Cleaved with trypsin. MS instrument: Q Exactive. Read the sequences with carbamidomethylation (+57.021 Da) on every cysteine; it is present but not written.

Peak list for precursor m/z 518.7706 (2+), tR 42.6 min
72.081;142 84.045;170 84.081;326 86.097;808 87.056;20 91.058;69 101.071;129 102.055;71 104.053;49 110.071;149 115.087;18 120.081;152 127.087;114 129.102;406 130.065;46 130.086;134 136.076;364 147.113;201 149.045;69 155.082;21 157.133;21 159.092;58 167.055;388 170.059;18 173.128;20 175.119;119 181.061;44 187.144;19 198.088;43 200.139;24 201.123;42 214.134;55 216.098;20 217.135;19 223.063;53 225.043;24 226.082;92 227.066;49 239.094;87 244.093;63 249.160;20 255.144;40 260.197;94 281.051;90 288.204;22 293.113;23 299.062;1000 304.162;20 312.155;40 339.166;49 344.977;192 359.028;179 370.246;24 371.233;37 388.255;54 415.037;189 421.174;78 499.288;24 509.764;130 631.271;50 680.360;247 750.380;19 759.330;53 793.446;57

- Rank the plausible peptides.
  #1 QDIYEQLK [0.99]

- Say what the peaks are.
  {"84.05": "immonium E-H2O", "84.08": "immonium K-NH3", "86.10": "immonium L/I", "101.07": "a1", "102.06": "immonium E", "129.10": "y1-H2O", "130.09": "y1-NH3", "136.08": "immonium Y", "147.11": "y1", "216.10": "a2", "226.08": "b2-H2O", "227.07": "b2-NH3", "244.09": "b2", "260.20": "y2", "339.17": "b3-H2O", "370.25": "y3-H2O", "371.23": "y3-NH3", "388.26": "y3", "421.17": "int YEQ", "499.29": "y4-H2O", "509.76": "p-H2O++", "631.27": "b5-H2O", "680.36": "y5", "759.33": "b6-H2O", "793.45": "y6"}

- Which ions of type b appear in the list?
  b2.

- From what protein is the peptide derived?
  26S proteasome non-ATPase regulatory subunit 1/RPN2 N-terminal domain-containing protein (DPMN_138149, A0A9D4G390), residues 507 to 514.

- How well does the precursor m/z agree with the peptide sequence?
  Calculated m/z: 518.7691; error: +2.9 ppm.